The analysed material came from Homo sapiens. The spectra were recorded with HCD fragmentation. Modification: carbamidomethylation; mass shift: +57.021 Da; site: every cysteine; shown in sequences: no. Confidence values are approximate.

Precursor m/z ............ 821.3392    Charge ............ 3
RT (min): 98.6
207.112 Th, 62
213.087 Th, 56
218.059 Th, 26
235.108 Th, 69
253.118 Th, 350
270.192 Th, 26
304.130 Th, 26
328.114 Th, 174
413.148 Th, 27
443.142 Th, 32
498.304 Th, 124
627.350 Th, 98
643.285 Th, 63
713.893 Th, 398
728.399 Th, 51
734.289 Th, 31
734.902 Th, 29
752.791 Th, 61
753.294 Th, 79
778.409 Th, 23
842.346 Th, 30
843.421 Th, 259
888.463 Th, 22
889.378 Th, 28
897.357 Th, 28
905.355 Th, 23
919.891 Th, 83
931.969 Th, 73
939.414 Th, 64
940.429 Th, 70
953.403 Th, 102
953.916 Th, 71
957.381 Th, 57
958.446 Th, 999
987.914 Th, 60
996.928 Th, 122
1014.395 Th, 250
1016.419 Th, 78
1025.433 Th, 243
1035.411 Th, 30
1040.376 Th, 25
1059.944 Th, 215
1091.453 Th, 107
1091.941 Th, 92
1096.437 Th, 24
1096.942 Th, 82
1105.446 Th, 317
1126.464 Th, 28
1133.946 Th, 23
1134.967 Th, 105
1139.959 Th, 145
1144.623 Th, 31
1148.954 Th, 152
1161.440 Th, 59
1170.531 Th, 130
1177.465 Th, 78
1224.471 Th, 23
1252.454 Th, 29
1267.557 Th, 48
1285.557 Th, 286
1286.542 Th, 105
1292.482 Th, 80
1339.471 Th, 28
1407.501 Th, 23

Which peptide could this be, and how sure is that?
IRLDETDDPDDYGDRESGCSF - very strong, 99%

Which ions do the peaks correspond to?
{"213.087": "internal-DP", "218.059": "internal-GC", "235.108": "y2-H2O+", "253.118": "y2+", "270.192": "b2+", "328.114": "internal-DDP", "413.148": "y3+", "443.142": "internal-DDPD", "498.304": "b4+", "627.350": "b5+", "643.285": "b11++", "728.399": "b6+", "752.791": "y13++", "753.294": "y13++ isotope", "842.346": "y7+", "843.421": "b7+", "940.429": "b8-H2O+", "953.403": "b16++", "957.381": "y8+", "958.446": "b8+", "987.914": "b17-H2O++", "996.928": "b17++", "1014.395": "y9+", "1016.419": "b18-H2O++", "1025.433": "b18++", "1040.376": "y18++", "1096.437": "b19-H2O++", "1096.942": "b19-NH3++", "1105.446": "b19++", "1139.959": "b20-H2O++", "1148.954": "b20++", "1170.531": "b10+", "1177.465": "y10+", "1267.557": "b11-H2O+", "1285.557": "b11+", "1292.482": "y11+", "1407.501": "y12+"}

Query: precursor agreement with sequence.
The error is -0.7 ppm, given a calculated m/z of 821.3398.

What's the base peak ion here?
Ion: b8+. m/z: 958.446. Corresponds to the first 8 residues (IRLDETDD), charge 1+.